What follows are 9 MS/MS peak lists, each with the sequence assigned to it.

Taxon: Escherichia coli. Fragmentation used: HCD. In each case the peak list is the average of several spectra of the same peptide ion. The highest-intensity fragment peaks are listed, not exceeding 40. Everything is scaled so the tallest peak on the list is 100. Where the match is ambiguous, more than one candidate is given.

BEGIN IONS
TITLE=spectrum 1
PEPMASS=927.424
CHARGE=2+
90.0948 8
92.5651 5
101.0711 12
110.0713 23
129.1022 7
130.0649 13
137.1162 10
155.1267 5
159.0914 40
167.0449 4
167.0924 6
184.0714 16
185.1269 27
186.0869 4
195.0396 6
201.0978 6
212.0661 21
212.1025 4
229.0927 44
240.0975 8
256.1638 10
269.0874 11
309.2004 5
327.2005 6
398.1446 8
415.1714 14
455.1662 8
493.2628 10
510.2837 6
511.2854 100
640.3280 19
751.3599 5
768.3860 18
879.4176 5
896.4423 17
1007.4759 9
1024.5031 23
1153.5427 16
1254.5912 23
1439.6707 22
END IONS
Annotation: y5 = 511.29 | b2 = 229.09 | W immonium = 159.09 | y1 = 185.13 | y9 = 1024.50 | y11 = 1254.59 | y13 = 1439.67 | b2-NH3 = 212.07 | y6 = 640.33 | y7 = 768.39 | y8 = 896.44 | y10 = 1153.54 | b3 = 415.17 | Q immonium = 101.07 | y2 = 256.16 | y9-NH3 = 1007.48 | b4-NH3 = 455.17 | b3-NH3 = 398.14 | y3 = 327.20 | a2 = 201.10 | y8-NH3 = 879.42 | y7-NH3 = 751.36 | internal GQ = 186.09
Possible peptides:
1. NNWGQTEQQQEPSAAR[+10.0083] 0.99
Order taken from the database: G4-Q5, P12-S13

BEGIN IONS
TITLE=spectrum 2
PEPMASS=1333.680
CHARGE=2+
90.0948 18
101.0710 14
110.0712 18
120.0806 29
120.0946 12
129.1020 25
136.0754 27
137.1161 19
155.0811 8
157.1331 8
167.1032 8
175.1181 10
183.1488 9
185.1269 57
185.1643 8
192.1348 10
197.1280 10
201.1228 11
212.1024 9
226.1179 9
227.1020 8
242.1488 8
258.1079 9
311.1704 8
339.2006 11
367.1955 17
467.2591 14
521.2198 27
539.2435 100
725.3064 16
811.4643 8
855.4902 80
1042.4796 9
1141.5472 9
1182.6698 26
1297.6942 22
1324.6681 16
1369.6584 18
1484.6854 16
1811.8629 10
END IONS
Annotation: b5 = 539.24 | y9 = 855.49 | y1 = 185.13 | F immonium = 120.08 | y12 = 1182.67 | y13 = 1297.69 | b13 = 1369.66 | b3 = 367.20 | b14 = 1484.69 | parent-H2O^2+ = 1324.67 | b7 = 725.31 | a3 = 339.20 | b17 = 1811.86 | b10 = 1042.48 | internal AEG = 258.11 | b11 = 1141.55 | internal AVA = 242.15
Possible peptides:
1. R[+10.0083]AEGDGEGFIVIDDLVDTGGTAVAIR[+10.0083] 0.90
Order taken from the database: R1-E3, G4-D5, G6-E7, G8-I10, I12-D13, L15-D17, T18-I25

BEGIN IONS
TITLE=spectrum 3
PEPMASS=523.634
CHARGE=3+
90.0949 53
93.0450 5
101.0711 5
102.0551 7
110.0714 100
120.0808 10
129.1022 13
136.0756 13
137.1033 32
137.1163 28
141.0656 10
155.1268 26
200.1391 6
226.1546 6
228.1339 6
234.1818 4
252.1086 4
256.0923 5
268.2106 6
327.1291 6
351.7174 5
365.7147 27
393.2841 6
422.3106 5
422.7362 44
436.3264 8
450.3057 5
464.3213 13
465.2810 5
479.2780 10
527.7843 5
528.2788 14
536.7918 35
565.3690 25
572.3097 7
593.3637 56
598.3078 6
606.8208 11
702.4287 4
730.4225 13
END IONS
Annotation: H immonium = 110.07 | b5 = 593.36 | b7^2+ = 422.74 | b9^2+ = 536.79 | y1-H2O = 137.12 | b6^2+ = 365.71 | y1 = 155.13 | a5 = 565.37 | b9-NH3^2+ = 528.28 | b6 = 730.42 | b4 = 464.32 | b11-H2O^2+ = 606.82 | b8^2+ = 479.28 | a4 = 436.33 | E immonium = 102.06 | b10^2+ = 572.31 | y2 = 268.21 | internal NL-CO = 200.14 | b3 = 393.28 | internal NL = 228.13 | b9-H2O^2+ = 527.78 | a6 = 702.43 | internal HN = 252.11
Possible peptides:
1. R[+10.0083]LLAEHNLDASAIK[+8.0142] 0.99
Order taken from the database: R1-L3, S11-A12

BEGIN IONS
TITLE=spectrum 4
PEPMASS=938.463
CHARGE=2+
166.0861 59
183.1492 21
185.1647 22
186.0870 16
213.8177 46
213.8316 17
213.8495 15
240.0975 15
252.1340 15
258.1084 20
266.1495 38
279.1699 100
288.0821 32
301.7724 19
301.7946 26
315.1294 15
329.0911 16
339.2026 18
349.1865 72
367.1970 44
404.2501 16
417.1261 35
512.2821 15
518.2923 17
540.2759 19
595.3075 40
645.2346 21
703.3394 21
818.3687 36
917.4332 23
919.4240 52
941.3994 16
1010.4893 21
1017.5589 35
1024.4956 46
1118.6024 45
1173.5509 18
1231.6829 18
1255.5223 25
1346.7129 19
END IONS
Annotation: y11 = 1118.60 | y10 = 1017.56 | b4 = 417.13 | b3 = 288.08 | b6 = 645.23 | y13 = 1346.71 | y12 = 1231.68 | y5 = 518.29 | y4 = 404.25
Possible peptides:
1. DGDELDITGDLTLNGVTK 0.90
Order taken from the database: D1-D3, G9-L13, G15-K18

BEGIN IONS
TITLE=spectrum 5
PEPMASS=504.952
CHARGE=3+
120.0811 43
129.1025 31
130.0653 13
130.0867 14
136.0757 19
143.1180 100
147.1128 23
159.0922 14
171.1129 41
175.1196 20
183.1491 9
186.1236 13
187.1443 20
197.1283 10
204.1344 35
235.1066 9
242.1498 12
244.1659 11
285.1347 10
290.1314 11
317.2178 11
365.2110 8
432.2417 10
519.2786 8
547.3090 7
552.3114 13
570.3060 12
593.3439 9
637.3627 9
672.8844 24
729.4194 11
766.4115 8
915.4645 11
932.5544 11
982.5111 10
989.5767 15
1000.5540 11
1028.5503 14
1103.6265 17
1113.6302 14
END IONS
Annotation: F immonium = 120.08 | y1-H2O = 129.10 | y1 = 147.11 | y1-NH3 = 130.09 | b5 = 570.31 | y7 = 729.42 | b2 = 285.13 | y4 = 432.24 | y7^2+ = 365.21 | y5 = 519.28
Possible peptides:
1. HFTLALTPLSVADK 0.90
Order taken from the database: H1-F2, T3-A5, L6-T7, P8-L9, V11-D13

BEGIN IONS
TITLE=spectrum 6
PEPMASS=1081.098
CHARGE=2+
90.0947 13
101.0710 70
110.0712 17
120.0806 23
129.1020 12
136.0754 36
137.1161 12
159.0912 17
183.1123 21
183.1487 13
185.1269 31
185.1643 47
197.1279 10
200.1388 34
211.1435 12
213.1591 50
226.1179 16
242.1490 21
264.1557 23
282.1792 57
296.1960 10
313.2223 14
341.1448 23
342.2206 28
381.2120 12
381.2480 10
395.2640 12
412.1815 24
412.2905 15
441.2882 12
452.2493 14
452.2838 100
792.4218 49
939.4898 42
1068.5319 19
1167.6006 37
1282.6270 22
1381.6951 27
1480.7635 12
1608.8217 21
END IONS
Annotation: y4 = 452.28 | Q immonium = 101.07 | y2 = 282.18 | b2 = 213.16 | y7 = 792.42 | a2 = 185.16 | y8 = 939.49 | y10 = 1167.60 | y1 = 185.13 | y12 = 1381.70 | internal PQDA = 412.18 | internal PQD = 341.14 | F immonium = 120.08 | y11 = 1282.63 | y15 = 1608.82 | internal IGA = 242.15 | y9 = 1068.53 | internal PQ = 226.12 | a3 = 313.22 | y13 = 1480.76 | internal VP = 197.13 | y3 = 381.25
Possible peptides:
1. IVQVIGAVVDVEFPQDAVPR[+10.0083] 0.99
Order taken from the database: I1-V2, Q3-I5, G6-A7, P14-D16

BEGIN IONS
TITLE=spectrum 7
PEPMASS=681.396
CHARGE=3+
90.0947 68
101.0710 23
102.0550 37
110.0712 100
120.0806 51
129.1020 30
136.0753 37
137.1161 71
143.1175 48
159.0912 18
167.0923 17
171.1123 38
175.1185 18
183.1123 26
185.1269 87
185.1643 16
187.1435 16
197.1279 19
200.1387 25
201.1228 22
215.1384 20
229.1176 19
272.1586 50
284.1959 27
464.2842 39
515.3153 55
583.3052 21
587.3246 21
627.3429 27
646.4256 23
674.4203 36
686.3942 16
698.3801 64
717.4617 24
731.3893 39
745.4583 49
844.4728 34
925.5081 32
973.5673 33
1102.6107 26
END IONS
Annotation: y1 = 185.13 | y6 = 698.38 | y2 = 272.16 | a2 = 143.12 | b2 = 171.11 | E immonium = 102.06 | y8 = 925.51 | y5 = 627.34 | b3 = 284.20 | Q immonium = 101.07
Possible peptides:
1. AVLVK[+8.0142]QEEVINIANIQSR[+10.0083] 0.90
Order taken from the database: A1-V2, V4-I10, N11-I12, N14-Q16

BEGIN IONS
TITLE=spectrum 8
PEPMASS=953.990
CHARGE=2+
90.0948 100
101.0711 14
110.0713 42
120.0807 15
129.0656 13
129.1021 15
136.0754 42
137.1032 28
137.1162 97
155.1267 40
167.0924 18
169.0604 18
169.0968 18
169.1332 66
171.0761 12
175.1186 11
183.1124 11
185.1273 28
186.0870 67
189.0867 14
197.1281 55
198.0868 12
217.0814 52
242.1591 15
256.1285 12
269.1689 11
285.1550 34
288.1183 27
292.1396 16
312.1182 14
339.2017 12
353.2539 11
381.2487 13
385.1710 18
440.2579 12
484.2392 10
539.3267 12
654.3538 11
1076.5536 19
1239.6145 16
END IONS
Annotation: y1-H2O = 137.12 | b2 = 217.08 | Y immonium = 136.08 | y1 = 155.13 | b3 = 288.12 | y10 = 1076.55 | b4 = 385.17 | y11 = 1239.61 | a2 = 189.09 | internal PVAL = 381.25 | internal APVA = 339.20 | y4 = 440.26 | y5 = 539.33 | y6 = 654.35 | b5 = 484.24
Possible peptides:
1. TDAPVALYGNDK[+8.0142]DVDAVK[+8.0142] 0.99
Order taken from the database: T1-D2, A6-L7, G9-K12, D15-V17

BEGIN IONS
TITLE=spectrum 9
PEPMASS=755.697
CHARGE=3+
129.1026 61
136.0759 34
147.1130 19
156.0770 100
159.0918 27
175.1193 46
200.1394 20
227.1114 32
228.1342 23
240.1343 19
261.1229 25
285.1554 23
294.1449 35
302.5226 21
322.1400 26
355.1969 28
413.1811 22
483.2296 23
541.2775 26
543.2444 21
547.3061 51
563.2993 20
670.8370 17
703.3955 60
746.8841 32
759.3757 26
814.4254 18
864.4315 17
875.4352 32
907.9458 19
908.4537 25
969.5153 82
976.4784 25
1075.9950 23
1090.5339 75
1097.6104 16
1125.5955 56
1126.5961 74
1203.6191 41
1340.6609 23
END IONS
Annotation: y11 = 1090.53 | y7 = 703.40 | y5 = 547.31 | y1 = 175.12 | y12 = 1203.62 | Y immonium = 136.08 | y9 = 875.44 | y18^2+ isotope = 908.45 | y10 = 976.48 | y13 = 1340.66 | y18^2+ = 907.95 | y13^2+ = 670.84 | y17^2+ = 864.43
Possible peptides:
1. [+45.9877]-IYQSTTNAHINTGDGVGMAIR 0.99
Order taken from the database: I1-Q3, T5-A8, G13-D14, G15-V16, G17-I20